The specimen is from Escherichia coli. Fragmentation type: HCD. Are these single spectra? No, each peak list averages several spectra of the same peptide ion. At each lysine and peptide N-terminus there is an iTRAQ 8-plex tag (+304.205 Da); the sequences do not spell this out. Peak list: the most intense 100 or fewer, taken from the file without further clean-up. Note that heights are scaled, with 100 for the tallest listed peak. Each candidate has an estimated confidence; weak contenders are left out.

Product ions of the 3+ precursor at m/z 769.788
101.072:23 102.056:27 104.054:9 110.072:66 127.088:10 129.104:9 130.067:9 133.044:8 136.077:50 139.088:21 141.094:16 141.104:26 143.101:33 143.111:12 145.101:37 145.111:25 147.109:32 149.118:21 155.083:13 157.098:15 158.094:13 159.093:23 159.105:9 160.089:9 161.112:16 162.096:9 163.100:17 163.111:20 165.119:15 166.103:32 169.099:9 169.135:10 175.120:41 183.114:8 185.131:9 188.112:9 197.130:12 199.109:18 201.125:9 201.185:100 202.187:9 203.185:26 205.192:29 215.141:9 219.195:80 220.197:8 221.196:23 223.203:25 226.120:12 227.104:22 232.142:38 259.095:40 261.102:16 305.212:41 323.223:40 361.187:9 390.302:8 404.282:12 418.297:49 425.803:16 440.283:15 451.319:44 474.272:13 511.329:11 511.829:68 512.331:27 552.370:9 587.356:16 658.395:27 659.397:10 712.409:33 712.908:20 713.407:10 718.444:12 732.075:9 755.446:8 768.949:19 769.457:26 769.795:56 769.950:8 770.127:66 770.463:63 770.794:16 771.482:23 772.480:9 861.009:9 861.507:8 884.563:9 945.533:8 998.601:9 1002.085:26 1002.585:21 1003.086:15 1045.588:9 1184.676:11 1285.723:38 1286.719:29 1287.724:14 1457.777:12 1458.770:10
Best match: LKGN[Deamidated]TGENLLALLEGR (99%)
Mods: deamidation on N4
Chemical formula: C87[13C]14H175N27[15N]2O31
Calculated monoisotopic mass: 2306.3419 Da
Intensity explained: 39%
Cleavages seen: 13 of 15
Protein: Small ribosomal subunit protein uS4 (rpsD, P0A7V8)
Organism: Escherichia coli
Residues whose order the peaks leave open: G3-N4, G6-E7
What each peak is: [(511.83, "b4++"), (770.13, "precursor+++ iso1"), (770.46, "precursor+++ iso2"), (769.80, "precursor+++"), (418.30, "b1+"), (305.21, "whole tag"), (175.12, "y1+"), (232.14, "y2+"), (1285.72, "y12+"), (712.41, "b8++"), (1286.72, "y12+ iso1"), (658.40, "y6+"), (102.06, "imm(E)"), (512.33, "b4++ iso1"), (771.48, "y7+"), (712.91, "b8++ iso1"), (770.79, "precursor+++ iso3"), (425.80, "b2++"), (587.36, "y5+"), (1287.72, "y12+ iso2"), (474.27, "y4+"), (158.09, "y1-NH3+"), (1457.78, "y14+"), (1184.68, "y11+"), (659.40, "y6+ iso1"), (1458.77, "y14+ iso1"), (713.41, "b8++ iso2"), (361.19, "y3+"), (861.01, "b11++"), (772.48, "y7+ iso1"), (884.56, "y8+"), (998.60, "y9+"), (945.53, "y15++"), (861.51, "b11++ iso1"), (390.30, "a1+")]